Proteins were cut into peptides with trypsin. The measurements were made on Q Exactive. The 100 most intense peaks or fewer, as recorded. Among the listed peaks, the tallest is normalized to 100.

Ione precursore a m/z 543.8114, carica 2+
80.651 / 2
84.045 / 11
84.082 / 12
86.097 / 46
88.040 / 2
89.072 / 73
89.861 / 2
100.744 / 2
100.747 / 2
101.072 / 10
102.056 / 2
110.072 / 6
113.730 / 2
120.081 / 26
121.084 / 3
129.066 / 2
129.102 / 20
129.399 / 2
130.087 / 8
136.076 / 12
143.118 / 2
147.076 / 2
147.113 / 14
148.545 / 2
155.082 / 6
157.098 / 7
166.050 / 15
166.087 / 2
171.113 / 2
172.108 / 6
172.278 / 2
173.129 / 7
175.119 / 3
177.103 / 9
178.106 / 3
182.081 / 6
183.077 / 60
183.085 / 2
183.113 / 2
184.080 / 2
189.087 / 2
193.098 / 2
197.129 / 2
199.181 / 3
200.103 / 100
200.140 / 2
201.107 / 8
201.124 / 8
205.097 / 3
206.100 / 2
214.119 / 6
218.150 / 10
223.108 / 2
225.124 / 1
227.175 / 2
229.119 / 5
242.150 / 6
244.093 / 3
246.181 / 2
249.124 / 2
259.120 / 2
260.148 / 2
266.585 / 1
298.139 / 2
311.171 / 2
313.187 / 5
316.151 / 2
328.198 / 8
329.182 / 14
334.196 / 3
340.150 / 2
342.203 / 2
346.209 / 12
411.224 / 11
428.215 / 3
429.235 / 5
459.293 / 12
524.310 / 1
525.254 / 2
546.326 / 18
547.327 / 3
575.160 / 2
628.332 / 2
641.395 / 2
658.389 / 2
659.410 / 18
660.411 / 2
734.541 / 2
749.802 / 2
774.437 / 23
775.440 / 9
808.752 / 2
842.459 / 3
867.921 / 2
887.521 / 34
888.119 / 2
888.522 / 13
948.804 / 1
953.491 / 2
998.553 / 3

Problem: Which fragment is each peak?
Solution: 147.113 = y1, 218.150 = y2, 346.209 = y3, 459.293 = y4, 546.326 = y5, 659.410 = y6, 774.437 = y7, 887.521 = y8, 200.103 = b2, 313.187 = b3, 428.215 = b4, 628.332 = b6, 129.102 = y1-18, 130.087 = y1-17, 200.140 = y2-18, 201.124 = y2-17, 328.198 = y3-18, 329.182 = y3-17, 641.395 = y6-18, 998.553 = y9-17, 183.077 = b2-17, 172.108 = a2, 229.119 = int. LD, 242.150 = int. QL, 298.139 = int. DLS-18, 316.151 = int. DLS, 342.203 = int. LDL, 429.235 = int. LDLS, 84.045 = immonium Q-17, 84.082 = immonium K-17, 86.097 = immonium L/I, 88.040 = immonium D, 101.072 = immonium Q, 184.080 = b2-17 M+1, 201.107 = b2 M+1, 547.327 = y5 M+1, 660.411 = y6 M+1, 775.440 = y7 M+1, 888.522 = y8 M+1

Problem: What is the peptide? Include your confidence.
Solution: AQLDLSLQAK, probability 99%